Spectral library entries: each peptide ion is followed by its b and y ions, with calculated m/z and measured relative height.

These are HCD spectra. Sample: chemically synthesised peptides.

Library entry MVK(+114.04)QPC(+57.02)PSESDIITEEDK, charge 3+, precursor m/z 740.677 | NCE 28
147.113	140	y(1)
231.116	370	b(2)
262.140	90	y(2)
349.686	90	b(5)²⁺
391.182	120	y(3)
429.702	100	b(6)²⁺
473.254	260	b(3)
520.225	130	y(4)
521.744	90	b(8)²⁺
601.313	440	b(4)
621.273	659	y(5)
681.817	639	y(12)²⁺
687.295	130	b(11)²⁺
734.357	749	y(6)
761.833	100	y(13)²⁺
810.359	240	y(14)²⁺
847.441	300	y(7)
858.396	340	b(6)
962.468	260	y(8)
995.457	410	y(16)²⁺
1049.500	699	y(9)
1178.542	290	y(10)
1265.574	250	y(11)
1362.627	999	y(12)
1619.710	210	y(14)

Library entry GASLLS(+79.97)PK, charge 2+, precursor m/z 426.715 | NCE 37
129.066	619	b(2)
147.113	619	y(1)
216.098	220	b(3)
244.166	999	y(2)
411.164	160	y(3)
524.248	140	y(4)
724.364	90	y(6)

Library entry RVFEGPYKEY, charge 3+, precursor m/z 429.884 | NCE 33
182.081	579	y(1)
256.177	430	b(2)
266.648	10	b(4)²⁺
311.124	20	y(2)
350.171	310	y(5)²⁺
403.245	999	b(3)
439.219	290	y(3)
532.288	500	b(4)
553.785	60	b(9)²⁺
589.309	500	b(5)
602.282	200	y(4)
699.335	90	y(5)
756.356	40	y(6)
849.425	60	b(7)

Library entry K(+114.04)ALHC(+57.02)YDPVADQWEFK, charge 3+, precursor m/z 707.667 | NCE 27
147.113	60	y(1)
294.181	130	y(2)
314.182	30	b(2)
362.682	50	b(5)²⁺
423.224	50	y(3)
427.266	40	b(3)
444.213	50	b(6)²⁺
462.217	10	y(7)²⁺
501.727	769	b(7)²⁺
550.253	440	b(8)²⁺
560.277	360	y(9)²⁺
564.325	110	b(4)
599.787	180	b(9)²⁺
609.303	110	y(4)
617.791	20	y(10)²⁺
635.306	70	b(10)²⁺
692.819	10	b(11)²⁺
724.356	50	b(5)
737.362	130	y(5)
756.849	20	b(12)²⁺
847.867	20	y(13)²⁺
849.888	20	b(13)²⁺
852.389	260	y(6)
887.419	60	b(6)
914.410	20	b(14)²⁺
923.426	999	y(7)
939.928	20	y(15)²⁺
1002.446	599	b(7)
1022.494	140	y(8)
1099.499	30	b(8)
1119.547	400	y(9)
1198.567	50	b(9)
1234.574	50	y(10)
1269.604	20	b(10)

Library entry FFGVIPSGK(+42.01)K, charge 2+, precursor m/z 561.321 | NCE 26
147.113	10	y(1)
295.144	290	b(2)
317.218	10	y(2)
336.208	10	y(6)²⁺
352.166	260	b(3)
374.240	20	y(3)
451.234	250	b(4)
461.272	20	y(4)
487.787	40	y(9)²⁺
558.325	999	y(5)
564.318	100	b(5)
671.409	539	y(6)
770.477	80	y(7)
827.499	969	y(8)
974.567	70	y(9)